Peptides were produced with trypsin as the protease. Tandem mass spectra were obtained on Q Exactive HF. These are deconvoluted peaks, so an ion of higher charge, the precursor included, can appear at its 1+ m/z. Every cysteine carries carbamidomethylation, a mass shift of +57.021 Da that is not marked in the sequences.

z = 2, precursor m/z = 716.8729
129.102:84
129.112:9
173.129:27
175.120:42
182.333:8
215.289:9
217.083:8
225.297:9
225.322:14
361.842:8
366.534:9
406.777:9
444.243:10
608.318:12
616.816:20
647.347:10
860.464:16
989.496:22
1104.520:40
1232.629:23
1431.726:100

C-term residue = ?
It is arginine (R).

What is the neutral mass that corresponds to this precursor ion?
1431.731 Da, from (m/z − 1.00728) × 2.

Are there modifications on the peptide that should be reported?
No, there is none to report.

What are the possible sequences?
TVKDENVETNKR (almost certain)

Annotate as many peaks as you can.
175.120: y1
1104.520: y9
173.129: a2
1232.629: y10
989.496: y8
616.816: y10(2+)
860.464: y7
647.347: y5
444.243: b4

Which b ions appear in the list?
b4.

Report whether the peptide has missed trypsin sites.
2; cleavage was missed after K3 and K11.

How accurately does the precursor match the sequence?
By calculation the m/z is 716.8732, which means an error of -0.4 ppm.

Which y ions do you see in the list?
y1, y5, y7, y8, y9 and y10.